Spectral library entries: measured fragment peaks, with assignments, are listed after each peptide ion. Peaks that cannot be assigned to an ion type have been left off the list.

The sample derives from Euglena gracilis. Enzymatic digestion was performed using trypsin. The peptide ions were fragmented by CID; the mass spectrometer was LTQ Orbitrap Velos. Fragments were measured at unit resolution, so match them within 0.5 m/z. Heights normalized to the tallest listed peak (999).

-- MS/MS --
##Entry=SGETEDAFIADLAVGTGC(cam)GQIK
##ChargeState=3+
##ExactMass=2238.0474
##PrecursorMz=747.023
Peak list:
(445.3; 162) (y4+)
(460.4; 118) (y9++)
(504.3; 130) (b5+)
(569.0; 106) (b11++)
(605.3; 308) (y5+)
(606.4; 100) (y5+ isotope)
(625.3; 300) (b12++)
(645.4; 96) (y13++ or y6-NH3+)
(652.0; 198) (b13-H2O++)
(661.0; 999) (b13++)
(690.3; 109) (b7+)
(710.3; 343) (b14++)
(763.4; 315) (y7+)
(789.6; 186) (b16++)
(820.5; 965) (y8+)
(821.4; 366) (y8+ isotope)
(837.2; 254) (b8+)
(898.2; 131) (b18++)
(901.5; 218) (y9-H2O+)
(919.6; 306) (y9+)
(950.5; 203) (b9+)
(990.7; 277) (y10+ or b20++)
(1047.3; 560) (b21++)
(1048.0; 192) (y20++)
(1136.5; 239) (b11+)
(1137.6; 154) (b11+ isotope)
(1320.7; 331) (b13+)
(1321.7; 260) (b13+ isotope)
Match probability: 99%

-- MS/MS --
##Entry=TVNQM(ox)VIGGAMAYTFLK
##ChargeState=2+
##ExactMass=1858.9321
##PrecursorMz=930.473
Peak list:
(407.4; 56) (y3+)
(508.4; 100) (y4+)
(509.4; 45) (y4+ isotope)
(572.3; 81) (b5-H2O+)
(654.3; 94) (y5-NH3+)
(671.4; 229) (y5+ or b6-H2O+)
(689.3; 87) (b6+)
(709.6; 34) (y13++)
(742.5; 161) (y6+)
(743.5; 68) (y6+ isotope)
(773.7; 45) (y14++)
(784.5; 168) (b7-H2O+)
(802.4; 65) (b7+)
(803.5; 38) (b7+ isotope)
(830.6; 358) (y15++)
(841.5; 46) (b8-H2O+)
(842.6; 66) (b8-NH3+)
(873.6; 235) (y7+)
(874.5; 66) (y7+ isotope)
(898.6; 135) (b9-H2O+)
(944.6; 63) (y8+)
(945.6; 33) (y8+ isotope)
(969.5; 48) (b10-H2O+)
(987.6; 55) (b10+)
(1001.5; 310) (y9+)
(1002.7; 74) (y9+ isotope)
(1058.5; 999) (y10+)
(1059.6; 498) (y10+ isotope)
(1101.6; 65) (b11-NH3+)
(1102.6; 36) (b11-NH3+ isotope)
(1118.6; 75) (b11+)
(1171.7; 596) (y11+)
(1172.7; 514) (y11+ isotope)
(1270.8; 162) (y12+)
(1271.8; 151) (y12+ isotope)
(1334.8; 61) (b13-H2O+)
(1352.7; 41) (b13+)
(1417.9; 148) (y13+)
(1418.9; 79) (y13+ isotope)
Match probability: 99%